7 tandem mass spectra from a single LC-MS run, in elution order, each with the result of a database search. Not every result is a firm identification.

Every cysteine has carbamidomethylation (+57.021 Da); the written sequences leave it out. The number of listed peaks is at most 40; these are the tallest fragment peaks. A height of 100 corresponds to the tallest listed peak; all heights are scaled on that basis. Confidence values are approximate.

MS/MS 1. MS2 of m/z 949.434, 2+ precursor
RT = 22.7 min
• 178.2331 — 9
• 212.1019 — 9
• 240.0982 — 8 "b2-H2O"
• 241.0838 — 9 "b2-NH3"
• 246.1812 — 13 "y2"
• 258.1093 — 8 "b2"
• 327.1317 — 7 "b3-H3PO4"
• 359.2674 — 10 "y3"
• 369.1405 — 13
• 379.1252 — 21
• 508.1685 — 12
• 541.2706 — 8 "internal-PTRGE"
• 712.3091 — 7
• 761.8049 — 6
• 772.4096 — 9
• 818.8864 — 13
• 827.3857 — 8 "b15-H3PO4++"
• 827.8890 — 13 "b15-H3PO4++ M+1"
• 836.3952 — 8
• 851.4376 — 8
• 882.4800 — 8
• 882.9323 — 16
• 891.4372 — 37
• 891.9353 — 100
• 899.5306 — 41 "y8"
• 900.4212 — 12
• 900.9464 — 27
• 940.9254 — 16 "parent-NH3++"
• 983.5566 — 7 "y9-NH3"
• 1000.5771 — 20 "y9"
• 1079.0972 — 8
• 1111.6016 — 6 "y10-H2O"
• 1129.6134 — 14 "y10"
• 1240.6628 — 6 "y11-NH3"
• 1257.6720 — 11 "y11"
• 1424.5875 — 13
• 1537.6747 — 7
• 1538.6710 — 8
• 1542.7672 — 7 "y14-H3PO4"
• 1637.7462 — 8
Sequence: QES(ph)SEQETPTRGELVK (confidence 0.80) or QESS(ph)EQETPTRGELVK (confidence 0.15)
Same sequence; the site is what is uncertain.
Organism: Mus musculus; Measured neutral mass: 1896.853 Da

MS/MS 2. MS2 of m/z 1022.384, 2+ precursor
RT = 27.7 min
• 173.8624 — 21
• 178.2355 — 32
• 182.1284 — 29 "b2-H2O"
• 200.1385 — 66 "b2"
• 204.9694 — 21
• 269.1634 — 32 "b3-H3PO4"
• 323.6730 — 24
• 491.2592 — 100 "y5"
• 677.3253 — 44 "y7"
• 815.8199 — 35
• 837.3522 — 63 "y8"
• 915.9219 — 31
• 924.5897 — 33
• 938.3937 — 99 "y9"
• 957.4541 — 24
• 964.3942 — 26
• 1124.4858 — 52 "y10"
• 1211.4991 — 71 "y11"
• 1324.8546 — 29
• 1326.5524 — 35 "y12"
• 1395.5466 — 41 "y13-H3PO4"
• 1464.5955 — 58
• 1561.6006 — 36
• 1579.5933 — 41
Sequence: AKS(ph)PSS(ph)DSWTCADASTGR (confidence 0.60) or AKS(ph)PS(ph)SDSWTCADASTGR (confidence 0.35) or AKSPS(ph)S(ph)DSWTCADASTGR (confidence 0.05)
Same sequence; the site is what is uncertain.
Organism: Mus musculus; Measured neutral mass: 2042.753 Da

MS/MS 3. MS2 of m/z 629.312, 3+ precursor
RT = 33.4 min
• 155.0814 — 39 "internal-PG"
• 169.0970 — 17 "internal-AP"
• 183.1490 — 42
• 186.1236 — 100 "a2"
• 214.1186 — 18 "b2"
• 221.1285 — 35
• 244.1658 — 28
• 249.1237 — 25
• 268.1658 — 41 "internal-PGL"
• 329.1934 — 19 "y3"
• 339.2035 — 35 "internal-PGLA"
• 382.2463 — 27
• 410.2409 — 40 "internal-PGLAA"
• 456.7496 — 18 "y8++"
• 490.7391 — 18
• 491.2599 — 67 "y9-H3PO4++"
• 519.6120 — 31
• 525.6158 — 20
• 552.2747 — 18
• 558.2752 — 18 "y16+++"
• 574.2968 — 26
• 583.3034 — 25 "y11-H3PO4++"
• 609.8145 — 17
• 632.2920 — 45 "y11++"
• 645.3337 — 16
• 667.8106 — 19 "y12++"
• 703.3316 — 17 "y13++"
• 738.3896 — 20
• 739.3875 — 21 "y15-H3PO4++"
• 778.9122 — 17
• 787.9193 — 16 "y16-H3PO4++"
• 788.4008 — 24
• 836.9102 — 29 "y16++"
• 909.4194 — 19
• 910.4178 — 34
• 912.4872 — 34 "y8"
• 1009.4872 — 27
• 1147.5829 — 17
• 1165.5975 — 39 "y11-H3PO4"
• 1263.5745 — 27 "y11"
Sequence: NVPGLAAPSS(ph)PTQKEGPR (confidence 0.85) or something else (confidence 0.15)
Mods: phosphorylation on S10; Organism: Mus musculus; Measured neutral mass: 1884.914 Da

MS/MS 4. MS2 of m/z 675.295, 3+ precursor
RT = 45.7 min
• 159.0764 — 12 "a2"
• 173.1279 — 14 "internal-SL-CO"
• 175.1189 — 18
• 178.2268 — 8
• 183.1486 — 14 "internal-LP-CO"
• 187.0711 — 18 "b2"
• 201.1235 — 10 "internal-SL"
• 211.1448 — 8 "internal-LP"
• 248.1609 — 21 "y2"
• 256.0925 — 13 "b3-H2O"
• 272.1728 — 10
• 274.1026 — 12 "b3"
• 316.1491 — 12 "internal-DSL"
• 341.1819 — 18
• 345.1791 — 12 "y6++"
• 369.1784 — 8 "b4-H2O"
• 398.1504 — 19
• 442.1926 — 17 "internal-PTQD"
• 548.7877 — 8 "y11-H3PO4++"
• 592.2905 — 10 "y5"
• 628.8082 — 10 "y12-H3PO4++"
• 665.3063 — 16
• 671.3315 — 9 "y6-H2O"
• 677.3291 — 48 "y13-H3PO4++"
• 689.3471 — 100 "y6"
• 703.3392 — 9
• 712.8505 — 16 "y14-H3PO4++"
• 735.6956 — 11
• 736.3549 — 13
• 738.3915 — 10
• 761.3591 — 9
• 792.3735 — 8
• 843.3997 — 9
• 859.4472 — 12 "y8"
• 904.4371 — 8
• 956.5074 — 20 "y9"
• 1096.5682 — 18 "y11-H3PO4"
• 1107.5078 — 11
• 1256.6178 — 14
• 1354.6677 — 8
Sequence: ADSLDAPCAS(ph)PGLPTQDTK (confidence 0.99)
Mods: phosphorylation on S10; Measured neutral mass: 2022.863 Da

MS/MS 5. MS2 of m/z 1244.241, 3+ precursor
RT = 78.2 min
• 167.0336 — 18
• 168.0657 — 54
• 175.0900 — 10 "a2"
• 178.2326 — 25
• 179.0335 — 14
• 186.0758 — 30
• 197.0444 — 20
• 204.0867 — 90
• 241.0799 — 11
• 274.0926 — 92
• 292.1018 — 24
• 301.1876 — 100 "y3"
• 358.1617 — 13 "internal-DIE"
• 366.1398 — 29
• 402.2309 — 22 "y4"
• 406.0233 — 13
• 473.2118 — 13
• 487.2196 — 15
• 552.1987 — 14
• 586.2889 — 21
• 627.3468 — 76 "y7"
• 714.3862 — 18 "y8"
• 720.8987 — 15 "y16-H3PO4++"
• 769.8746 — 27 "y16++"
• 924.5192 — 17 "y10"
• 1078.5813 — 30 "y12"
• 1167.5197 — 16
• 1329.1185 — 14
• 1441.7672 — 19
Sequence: AMVADNSVGDIES(ph)PVTPSTPGSPPVS(ph)PGPLSPGATPGK (confidence 0.20) or AMVADNS(ph)VGDIESPVTPSTPGSPPVS(ph)PGPLSPGATPGK (confidence 0.10) or AMVADNSVGDIESPVT(ph)PSTPGSPPVS(ph)PGPLSPGATPGK (confidence 0.10) or AMVADNSVGDIESPVTPST(ph)PGSPPVS(ph)PGPLSPGATPGK (confidence 0.05) or something else (confidence 0.55)
Same sequence; the site is what is uncertain.
Measured neutral mass: 3729.701 Da

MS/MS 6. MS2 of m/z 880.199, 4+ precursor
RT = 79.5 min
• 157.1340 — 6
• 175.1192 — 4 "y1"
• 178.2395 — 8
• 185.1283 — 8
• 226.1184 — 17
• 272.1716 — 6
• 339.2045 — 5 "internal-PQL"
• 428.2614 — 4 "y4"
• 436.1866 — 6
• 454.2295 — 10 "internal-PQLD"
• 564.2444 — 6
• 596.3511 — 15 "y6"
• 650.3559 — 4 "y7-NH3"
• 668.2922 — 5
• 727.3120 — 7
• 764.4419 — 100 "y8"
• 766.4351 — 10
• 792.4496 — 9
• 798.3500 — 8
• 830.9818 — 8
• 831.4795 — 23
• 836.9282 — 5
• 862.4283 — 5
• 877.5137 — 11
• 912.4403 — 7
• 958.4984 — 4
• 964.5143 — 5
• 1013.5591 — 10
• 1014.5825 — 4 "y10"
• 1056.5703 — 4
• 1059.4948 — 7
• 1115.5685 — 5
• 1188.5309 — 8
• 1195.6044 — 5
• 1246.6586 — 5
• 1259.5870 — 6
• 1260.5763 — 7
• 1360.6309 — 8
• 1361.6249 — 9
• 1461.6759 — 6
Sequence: SSPQLDPLRKS(ph)PTMEQAVQTASAHLPAPAPVGR (confidence 0.20) or SS(ph)PQLDPLRKSPTMEQAVQTASAHLPAPAPVGR (confidence 0.20) or S(ph)SPQLDPLRKSPTMEQAVQTASAHLPAPAPVGR (confidence 0.10) or SSPQLDPLRKSPTMEQAVQTAS(ph)AHLPAPAPVGR (confidence 0.05) or something else (confidence 0.45)
Same sequence; the site is what is uncertain.
Measured neutral mass: 3516.767 Da
Further peaks fit a co-eluting peptide: LALTTAEFLAYQCEK, 2+, precursor 879.45. Ions: b2 185.1283, y3 436.1866, y4 564.2444, y5 727.3120, y6 798.3500

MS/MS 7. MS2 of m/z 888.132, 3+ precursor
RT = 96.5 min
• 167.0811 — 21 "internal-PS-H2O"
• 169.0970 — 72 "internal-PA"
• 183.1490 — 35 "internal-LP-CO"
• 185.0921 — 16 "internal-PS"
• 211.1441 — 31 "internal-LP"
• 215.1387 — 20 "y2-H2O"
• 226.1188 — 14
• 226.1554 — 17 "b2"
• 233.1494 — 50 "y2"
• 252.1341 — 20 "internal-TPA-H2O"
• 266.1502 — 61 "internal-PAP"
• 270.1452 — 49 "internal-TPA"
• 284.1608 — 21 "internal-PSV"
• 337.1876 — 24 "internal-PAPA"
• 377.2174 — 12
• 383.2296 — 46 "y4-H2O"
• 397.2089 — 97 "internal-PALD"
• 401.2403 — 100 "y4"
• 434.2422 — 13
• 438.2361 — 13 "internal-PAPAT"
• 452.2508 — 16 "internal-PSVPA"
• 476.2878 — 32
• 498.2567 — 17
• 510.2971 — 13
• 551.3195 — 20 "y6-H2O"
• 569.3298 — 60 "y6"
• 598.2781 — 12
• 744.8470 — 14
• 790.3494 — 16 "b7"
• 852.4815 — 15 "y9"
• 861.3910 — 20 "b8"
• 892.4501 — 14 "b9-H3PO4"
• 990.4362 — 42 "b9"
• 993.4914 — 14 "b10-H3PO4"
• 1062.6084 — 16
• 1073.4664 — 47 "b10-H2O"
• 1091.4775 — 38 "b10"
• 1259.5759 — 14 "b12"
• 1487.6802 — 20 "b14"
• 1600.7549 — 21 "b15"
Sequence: KPS(ph)PTQAAETPALDLPLPSVPAPATL (confidence 0.70) or KPSPT(ph)QAAETPALDLPLPSVPAPATL (confidence 0.20)
Same sequence; the site is what is uncertain.
Organism: Mus musculus; Measured neutral mass: 2661.374 Da

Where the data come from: This sample is of Mus musculus origin. Experimental condition: strain: C57; material: sensorimotor cortex homogenate; treatment: alpha-synuclein preformed fibrils; time: 3 months post-injection; extract: phosphopeptide enrichment (PolyMAC). Digestion was done with trypsin. Spectra from Orbitrap Fusion Lumos, fragmentation method HCD.